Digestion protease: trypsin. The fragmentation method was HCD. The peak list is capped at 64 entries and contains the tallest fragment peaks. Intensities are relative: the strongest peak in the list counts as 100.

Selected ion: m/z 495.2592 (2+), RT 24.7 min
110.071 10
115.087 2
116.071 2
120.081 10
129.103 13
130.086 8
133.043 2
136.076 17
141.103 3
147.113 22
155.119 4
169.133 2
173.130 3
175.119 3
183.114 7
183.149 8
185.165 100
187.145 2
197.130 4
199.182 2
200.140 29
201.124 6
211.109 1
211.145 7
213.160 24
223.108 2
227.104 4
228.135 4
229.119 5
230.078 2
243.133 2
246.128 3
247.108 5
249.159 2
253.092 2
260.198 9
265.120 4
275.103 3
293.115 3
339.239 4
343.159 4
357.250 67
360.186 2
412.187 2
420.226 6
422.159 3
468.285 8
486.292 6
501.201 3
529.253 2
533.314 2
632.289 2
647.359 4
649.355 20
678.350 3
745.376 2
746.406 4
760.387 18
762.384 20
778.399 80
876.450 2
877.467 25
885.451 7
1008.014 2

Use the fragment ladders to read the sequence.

Precursor (2+) at m/z 495.2592: neutral mass 988.504 Da.

y series, C-terminal residue first, counted from water plus a proton (19.018):
y1 147.113: +128.095 = K
y2 260.198: +113.085 = L/I
y3 420.226: +160.028 = C(+57.02)
y4 533.314: +113.088 = L/I
y5 647.359: +114.045 = N
y6 762.384: +115.025 = D
Step from the last y ion to MH+: 227.13 = maybe A + R, or L/I + N, or Q + V; order not shown

For the b series, read from the N-terminus and start from a proton (1.007):
b2 228.135: +227.128 = maybe A + R, or L/I + N, or Q + V; order not shown
b3 343.159: +115.024 = D

Sequence with mass gaps: {227.128}DNLC(cam)LK. Leu and Ile weigh the same, so both are written L.

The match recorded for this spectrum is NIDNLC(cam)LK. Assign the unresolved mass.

227.128 = NI (calculated 227.127)
Total: 988.501 Da calculated, 988.504 Da from the precursor.

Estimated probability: 0.99
Fragment annotation:
129.103  y1-H2O
130.086  y1-NH3
133.043  immonium C(cam)
147.113  y1
200.140  a2
211.109  b2-NH3
228.135  b2
260.198  y2
343.159  b3
420.226  y3
533.314  y4
647.359  y5
762.384  y6